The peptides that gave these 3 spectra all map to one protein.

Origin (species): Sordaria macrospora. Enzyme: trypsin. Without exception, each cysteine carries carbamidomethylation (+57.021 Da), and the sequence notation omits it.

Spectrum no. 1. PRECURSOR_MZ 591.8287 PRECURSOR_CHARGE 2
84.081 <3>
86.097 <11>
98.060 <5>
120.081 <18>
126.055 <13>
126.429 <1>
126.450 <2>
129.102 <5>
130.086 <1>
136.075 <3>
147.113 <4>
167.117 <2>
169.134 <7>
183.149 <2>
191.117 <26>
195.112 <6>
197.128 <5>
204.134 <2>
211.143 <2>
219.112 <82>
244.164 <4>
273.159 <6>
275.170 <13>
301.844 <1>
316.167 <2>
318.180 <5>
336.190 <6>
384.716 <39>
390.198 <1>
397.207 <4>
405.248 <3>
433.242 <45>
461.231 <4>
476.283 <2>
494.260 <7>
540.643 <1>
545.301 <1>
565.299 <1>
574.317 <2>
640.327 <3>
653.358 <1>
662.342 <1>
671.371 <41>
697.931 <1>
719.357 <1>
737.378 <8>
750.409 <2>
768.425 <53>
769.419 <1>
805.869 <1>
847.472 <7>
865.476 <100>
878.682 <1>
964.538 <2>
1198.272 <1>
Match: FAVPPPIADAGK
Reliability: confident
Fragment ions: y1+ = 147.113, y2+ = 204.134, y3+ = 275.170, y4+ = 390.198, y5+ = 461.231, y6+ = 574.317, y7+ = 671.371, y7++ = 336.190, y8+ = 768.425, y8++ = 384.716, y9+ = 865.476, y9++ = 433.242, y10+ = 964.538, b2+ = 219.112, b3+ = 318.180, y1-H2O+ = 129.102, y1-NH3+ = 130.086, y7-H2O+ = 653.358, y8-H2O+ = 750.409, y9-H2O+ = 847.472, a2+ = 191.117, int(PP-CO) = 167.117, int(VP-CO) = 169.134, int(PI-CO) = 183.149, int(PP) = 195.112, int(VP) = 197.128, int(PI) = 211.143, int(PIAD) = 397.207, int(PPPI) = 405.248, int(PPPIA) = 476.283, int(PPIAD) = 494.260, int(PPIADA) = 565.299, K-NH3 immonium = 84.081, L/I immonium = 86.097, F immonium = 120.081

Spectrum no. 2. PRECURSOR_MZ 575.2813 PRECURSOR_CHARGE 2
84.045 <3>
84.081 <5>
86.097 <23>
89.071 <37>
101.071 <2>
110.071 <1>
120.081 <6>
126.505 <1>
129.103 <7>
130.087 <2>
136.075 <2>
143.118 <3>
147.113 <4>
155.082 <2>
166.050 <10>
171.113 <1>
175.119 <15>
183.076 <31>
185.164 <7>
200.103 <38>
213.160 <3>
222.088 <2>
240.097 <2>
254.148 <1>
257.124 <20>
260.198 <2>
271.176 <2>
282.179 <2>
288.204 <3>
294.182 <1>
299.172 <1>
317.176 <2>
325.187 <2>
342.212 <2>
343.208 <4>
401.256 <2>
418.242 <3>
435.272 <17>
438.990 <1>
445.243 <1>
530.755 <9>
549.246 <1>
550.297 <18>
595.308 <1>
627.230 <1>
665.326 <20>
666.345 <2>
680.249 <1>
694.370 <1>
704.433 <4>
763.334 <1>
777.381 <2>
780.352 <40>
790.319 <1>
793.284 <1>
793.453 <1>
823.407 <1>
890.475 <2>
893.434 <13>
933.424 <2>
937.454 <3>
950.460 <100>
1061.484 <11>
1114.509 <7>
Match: AQGLDDDFIR
Reliability: confident
Fragment ions: y1+ = 175.119, y2+ = 288.204, y3+ = 435.272, y4+ = 550.297, y5+ = 665.326, y6+ = 780.352, y7+ = 893.434, y8+ = 950.460, b2+ = 200.103, b3+ = 257.124, y2-NH3+ = 271.176, y3-NH3+ = 418.242, y8-NH3+ = 933.424, y9-NH3+ = 1061.484, y9-H2O++ = 530.755, b2-NH3+ = 183.076, b3-NH3+ = 240.097, int(GL-CO) = 143.118, int(GL) = 171.113, int(QGL) = 299.172, Q-NH3 immonium = 84.045, L/I immonium = 86.097, Q immonium = 101.071, F immonium = 120.081

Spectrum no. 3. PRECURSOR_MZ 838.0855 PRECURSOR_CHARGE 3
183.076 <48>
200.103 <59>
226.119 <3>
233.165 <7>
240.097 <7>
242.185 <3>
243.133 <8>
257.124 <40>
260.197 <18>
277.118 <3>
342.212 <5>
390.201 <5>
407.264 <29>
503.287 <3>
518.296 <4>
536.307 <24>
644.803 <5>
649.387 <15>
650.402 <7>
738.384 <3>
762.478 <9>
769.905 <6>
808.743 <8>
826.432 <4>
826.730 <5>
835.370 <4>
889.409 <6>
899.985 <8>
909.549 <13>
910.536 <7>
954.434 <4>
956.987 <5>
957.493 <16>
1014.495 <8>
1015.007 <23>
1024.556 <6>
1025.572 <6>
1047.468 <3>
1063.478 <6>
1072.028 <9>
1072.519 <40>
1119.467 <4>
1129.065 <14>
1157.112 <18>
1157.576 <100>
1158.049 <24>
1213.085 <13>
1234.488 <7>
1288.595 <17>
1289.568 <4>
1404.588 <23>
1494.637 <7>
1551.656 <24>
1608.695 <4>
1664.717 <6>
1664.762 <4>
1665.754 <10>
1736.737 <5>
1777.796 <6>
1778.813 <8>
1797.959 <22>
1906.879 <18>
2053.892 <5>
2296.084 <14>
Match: AQGLDDDFIRDNQDFIIEFLK
Reliability: confident
Fragment ions: y2+ = 260.197, y3+ = 407.264, y4+ = 536.307, y5+ = 649.387, y6+ = 762.478, y7+ = 909.549, y8+ = 1024.556, y14+ = 1797.959, y15++ = 956.987, y16++ = 1014.495, y17++ = 1072.028, b2+ = 200.103, b3+ = 257.124, y2-H2O+ = 242.185, y4-H2O+ = 518.296, y19-NH3+ = 2296.084, b2-NH3+ = 183.076, b3-NH3+ = 240.097, int(IEF) = 390.201, int(FIIE) = 503.287

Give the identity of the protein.
Uncharacterized protein (SMACR_05207, A0A8S8ZTU8).

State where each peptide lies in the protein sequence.
AQGLDDDFIR (220-229), AQGLDDDFIRDNQDFIIEFLK (220-240), FAVPPPIADAGK (329-340).

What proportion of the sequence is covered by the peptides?
5% of the protein: 33 of 690 residues.